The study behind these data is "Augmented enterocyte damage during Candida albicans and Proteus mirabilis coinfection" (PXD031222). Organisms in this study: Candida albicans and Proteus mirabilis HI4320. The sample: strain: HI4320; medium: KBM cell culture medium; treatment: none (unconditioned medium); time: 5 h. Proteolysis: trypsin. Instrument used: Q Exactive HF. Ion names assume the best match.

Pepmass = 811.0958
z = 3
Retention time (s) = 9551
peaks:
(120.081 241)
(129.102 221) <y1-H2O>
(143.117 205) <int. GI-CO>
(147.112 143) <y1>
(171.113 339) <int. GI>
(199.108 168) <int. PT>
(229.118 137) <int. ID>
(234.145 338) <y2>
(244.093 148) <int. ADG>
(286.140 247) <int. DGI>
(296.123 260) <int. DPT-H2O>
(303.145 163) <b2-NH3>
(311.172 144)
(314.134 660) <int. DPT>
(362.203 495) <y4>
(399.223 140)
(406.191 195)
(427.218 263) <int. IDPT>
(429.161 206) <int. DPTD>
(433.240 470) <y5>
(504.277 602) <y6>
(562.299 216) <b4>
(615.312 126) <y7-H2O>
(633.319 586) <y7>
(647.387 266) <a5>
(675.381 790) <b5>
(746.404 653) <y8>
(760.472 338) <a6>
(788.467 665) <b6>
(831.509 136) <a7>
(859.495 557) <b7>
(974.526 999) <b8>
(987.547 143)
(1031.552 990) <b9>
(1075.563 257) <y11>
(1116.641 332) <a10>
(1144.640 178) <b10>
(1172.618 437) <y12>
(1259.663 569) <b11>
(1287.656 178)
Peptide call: YRELLIADGIDPTDLLEAAGASK 99%
Modified residues: none
Calculated monoisotopic mass: 2430.2642 Da
Share of listed intensity explained: 93%
From protein: DNA-binding protein (hns, B4EXS1)
Residues: 61-83
Organism: Proteus mirabilis
Measured neutral mass: 2430.266 Da
Order taken from the database: Y1-L4, T13-L15, G20-A21